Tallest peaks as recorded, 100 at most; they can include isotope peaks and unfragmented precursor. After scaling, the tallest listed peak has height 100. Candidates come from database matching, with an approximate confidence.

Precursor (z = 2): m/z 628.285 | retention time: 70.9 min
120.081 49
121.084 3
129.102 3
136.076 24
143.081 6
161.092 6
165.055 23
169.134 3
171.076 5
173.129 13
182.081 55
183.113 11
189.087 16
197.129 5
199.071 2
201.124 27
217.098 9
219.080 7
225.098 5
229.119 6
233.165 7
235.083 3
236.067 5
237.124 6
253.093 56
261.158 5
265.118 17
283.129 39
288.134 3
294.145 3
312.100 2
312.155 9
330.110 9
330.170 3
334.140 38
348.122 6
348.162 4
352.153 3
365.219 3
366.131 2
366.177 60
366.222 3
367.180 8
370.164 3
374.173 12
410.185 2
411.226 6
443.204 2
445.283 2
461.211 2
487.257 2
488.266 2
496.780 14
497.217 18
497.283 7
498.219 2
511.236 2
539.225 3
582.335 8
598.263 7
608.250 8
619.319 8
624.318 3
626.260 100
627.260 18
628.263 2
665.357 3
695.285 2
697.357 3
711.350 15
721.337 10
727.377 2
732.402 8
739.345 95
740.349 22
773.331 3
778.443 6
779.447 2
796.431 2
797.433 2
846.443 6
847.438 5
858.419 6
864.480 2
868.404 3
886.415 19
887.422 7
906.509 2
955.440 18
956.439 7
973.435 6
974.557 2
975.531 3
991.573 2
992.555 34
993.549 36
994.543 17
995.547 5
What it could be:
1. DHIMEIFSTY, 0.99
Calculated mass: 1254.5591 Da | Share of listed intensity explained: 64% | Cleavages seen: 8 of 9 | Neutral mass: 1254.555 Da | Specificity: one end was not made by the enzyme
Ion assignments:
b5 626.260
b6 739.345
b3 366.177
b2 253.093
y1 182.081
imm(F) 120.081
y2 283.129
imm(Y) 136.076
b6 iso1 740.349
b7 886.415
b5 iso1 627.260
b4 497.217
b8-H2O 955.440
y2-H2O 265.118
ST internal 189.087
a6 711.350
IME internal 374.173
b6-H2O 721.337
b5-H2O 608.250
b3 iso1 367.180
b8-H2O iso1 956.439
IF-CO internal 233.165
b7 iso1 887.422
a5 598.263
ST-CO internal 161.092
a7 858.419
IF internal 261.158
a2 225.098
ST-H2O internal 171.076
b2-H2O 235.083
y3 370.164
y3-H2O 352.153
imm(F) iso1 121.084
b7-H2O 868.404
HIME internal 511.236
IMEI internal 487.257
b4 iso1 498.219
b5 iso2 628.263

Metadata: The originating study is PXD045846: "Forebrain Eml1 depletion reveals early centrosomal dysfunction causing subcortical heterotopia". Material from Mus musculus was analysed. Cleavage enzyme: trypsin. Note that the data were acquired on Q Exactive with HCD fragmentation.